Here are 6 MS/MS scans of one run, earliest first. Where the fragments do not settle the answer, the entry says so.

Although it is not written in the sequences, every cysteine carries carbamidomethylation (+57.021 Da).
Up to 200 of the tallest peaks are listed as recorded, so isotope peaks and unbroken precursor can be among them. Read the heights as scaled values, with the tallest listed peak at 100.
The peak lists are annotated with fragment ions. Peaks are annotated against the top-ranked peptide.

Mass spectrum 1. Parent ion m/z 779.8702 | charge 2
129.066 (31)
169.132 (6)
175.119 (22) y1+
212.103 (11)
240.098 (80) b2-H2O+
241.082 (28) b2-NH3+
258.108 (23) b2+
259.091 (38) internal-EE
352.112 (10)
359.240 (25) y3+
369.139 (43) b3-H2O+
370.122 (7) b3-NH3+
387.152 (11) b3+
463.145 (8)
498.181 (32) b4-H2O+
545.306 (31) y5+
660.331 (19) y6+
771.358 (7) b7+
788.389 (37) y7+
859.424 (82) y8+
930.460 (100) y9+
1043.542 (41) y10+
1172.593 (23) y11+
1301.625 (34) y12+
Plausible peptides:
1. EQEELAAQDADLAR 0.99

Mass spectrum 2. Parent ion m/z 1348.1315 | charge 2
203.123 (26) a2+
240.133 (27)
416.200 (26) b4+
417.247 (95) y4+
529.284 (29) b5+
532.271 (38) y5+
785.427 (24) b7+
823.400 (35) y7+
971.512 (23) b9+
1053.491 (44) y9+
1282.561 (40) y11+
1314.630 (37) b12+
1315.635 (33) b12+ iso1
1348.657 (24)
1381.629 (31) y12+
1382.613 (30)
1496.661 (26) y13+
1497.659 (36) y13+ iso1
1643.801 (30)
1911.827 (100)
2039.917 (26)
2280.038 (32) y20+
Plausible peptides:
1. MVGQLQKGEEVDVNDTEQYDNGVK 0.90

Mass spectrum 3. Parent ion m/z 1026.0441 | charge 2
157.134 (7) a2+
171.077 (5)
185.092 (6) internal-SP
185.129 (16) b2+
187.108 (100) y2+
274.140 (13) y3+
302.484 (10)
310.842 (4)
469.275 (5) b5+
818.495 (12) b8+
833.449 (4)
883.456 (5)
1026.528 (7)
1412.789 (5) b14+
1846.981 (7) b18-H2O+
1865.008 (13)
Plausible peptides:
1. AIVNAVLHPGPELTTYTSPA 0.90

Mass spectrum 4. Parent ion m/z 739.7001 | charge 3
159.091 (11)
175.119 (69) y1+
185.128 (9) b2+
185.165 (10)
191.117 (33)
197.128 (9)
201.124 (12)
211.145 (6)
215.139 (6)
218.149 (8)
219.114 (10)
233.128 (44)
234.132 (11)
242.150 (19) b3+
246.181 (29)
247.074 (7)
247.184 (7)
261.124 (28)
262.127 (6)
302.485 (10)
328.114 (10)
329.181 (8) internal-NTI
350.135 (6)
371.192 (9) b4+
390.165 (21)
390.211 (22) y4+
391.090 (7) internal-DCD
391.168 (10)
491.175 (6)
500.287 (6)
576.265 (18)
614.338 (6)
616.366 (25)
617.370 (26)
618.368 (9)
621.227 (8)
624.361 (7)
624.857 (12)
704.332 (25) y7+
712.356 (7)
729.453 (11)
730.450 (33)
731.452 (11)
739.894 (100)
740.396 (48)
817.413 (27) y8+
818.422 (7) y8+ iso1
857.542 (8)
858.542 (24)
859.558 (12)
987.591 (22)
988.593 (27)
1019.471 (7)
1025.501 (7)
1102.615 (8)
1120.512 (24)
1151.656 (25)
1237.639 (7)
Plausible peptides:
1. ALGENTIVIDCDVLQADGGTR 0.90

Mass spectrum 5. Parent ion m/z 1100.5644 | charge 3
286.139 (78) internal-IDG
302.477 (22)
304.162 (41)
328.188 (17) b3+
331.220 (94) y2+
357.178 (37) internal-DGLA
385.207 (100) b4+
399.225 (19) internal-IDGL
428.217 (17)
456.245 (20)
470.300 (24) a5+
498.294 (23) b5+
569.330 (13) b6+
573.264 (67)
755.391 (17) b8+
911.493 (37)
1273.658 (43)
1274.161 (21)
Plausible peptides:
1. VIDGLAADPNPHYGVSTGFGALATTFIAPDRR 0.60
2. other 0.40

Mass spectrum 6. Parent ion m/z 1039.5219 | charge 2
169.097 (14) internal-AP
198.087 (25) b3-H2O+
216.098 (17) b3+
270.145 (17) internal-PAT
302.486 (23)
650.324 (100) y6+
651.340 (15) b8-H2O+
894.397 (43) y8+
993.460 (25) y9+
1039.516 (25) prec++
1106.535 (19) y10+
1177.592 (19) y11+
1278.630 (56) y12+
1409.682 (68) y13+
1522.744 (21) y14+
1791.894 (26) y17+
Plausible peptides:
1. ASGAPATLMTALVEDPTGYGR 0.90

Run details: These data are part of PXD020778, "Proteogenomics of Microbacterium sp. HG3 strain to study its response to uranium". The sample was obtained from Microbacterium sp. Sample conditions: strain: HG3. Cleavage enzyme: trypsin. Instrument | Q Exactive HF.